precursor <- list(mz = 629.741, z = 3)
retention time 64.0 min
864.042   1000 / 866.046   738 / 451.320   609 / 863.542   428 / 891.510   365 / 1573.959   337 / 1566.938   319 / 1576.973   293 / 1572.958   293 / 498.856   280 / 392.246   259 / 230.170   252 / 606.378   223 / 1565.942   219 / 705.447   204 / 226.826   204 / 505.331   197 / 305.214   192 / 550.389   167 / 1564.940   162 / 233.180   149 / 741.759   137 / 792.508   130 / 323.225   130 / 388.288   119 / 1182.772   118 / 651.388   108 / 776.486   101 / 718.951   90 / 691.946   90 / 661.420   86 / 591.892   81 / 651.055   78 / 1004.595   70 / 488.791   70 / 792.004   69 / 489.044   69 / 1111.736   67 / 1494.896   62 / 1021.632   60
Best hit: (tmtpro)-SITVADLK(tmtpro)K(tmtpro)
Reliability: very high
Mods: a TMTpro tag on the N-terminus, a TMTpro tag on K8 and a TMTpro tag on K9 | Formula: C67[13C]21H154N14[15N]6O23 | Monoisotopic mass: 1886.2022 Da | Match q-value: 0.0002 | Source protein: Phosphate-binding protein (pstS, Q6MMH3) | Organism: Bdellovibrio bacteriovorus | Order not shown by the fragments: none
Ion assignments:
y1 451.320
b6 891.510
y3²⁺ 498.856
b1 392.246
b3 606.378
b4 705.447
b2 505.331
intact tag 305.214
y5 1182.772
b5 776.486
b8²⁺ 718.951
y7²⁺ 691.946
int. DLK(tmtpro) 661.420
y5²⁺ 591.892
b7 1004.595
y4 1111.736

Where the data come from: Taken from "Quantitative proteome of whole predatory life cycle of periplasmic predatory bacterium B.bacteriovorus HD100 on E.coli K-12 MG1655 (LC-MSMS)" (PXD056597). Origin (species): Bdellovibrio bacteriovorus HD100. Recorded for this sample: strain: HD100 and K-12 MG1655; material: cell pellet; genotype: wild type; medium: Ca/HEPES buffer. Protease used: trypsin. Mass spectrometer used: Orbitrap Fusion Lumos.